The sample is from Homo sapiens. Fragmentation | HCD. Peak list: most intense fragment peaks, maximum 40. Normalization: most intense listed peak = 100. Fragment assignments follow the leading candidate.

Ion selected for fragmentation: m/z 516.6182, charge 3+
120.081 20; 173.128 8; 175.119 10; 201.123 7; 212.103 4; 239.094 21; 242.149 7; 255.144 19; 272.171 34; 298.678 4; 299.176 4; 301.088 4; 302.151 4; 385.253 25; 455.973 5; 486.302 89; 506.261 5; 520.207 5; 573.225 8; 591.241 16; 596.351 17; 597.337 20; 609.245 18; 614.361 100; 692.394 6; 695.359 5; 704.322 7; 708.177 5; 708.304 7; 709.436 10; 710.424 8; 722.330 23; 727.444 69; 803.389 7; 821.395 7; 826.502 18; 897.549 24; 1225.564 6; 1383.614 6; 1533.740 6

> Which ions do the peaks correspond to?
immonium F = 120.081; a2 = 173.128; y1 = 175.119; b2 = 201.123; int(LQ) = 242.149; y2-NH3 = 255.144; y2 = 272.171; y5-H2O++ = 298.678; y3 = 385.253; y4 = 486.302; y5-H2O = 596.351; y5-NH3 = 597.337; y5 = 614.361; b7-H2O = 704.322; y6-H2O = 709.436; y6-NH3 = 710.424; b7 = 722.330; y6 = 727.444; b8-H2O = 803.389; b8 = 821.395; y8 = 897.549

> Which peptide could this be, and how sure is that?
ISSDFTAVLQTLPR 99%

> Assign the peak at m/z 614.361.
The peak at m/z 614.361 is y5: the last 5 residues (QTLPR), charge 1+.

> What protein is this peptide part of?
Trans-1,2-dihydrobenzene-1,2-diol dehydrogenase (DHDH, Q9UQ10), residues 13 to 26.

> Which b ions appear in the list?
b2, b7 and b8.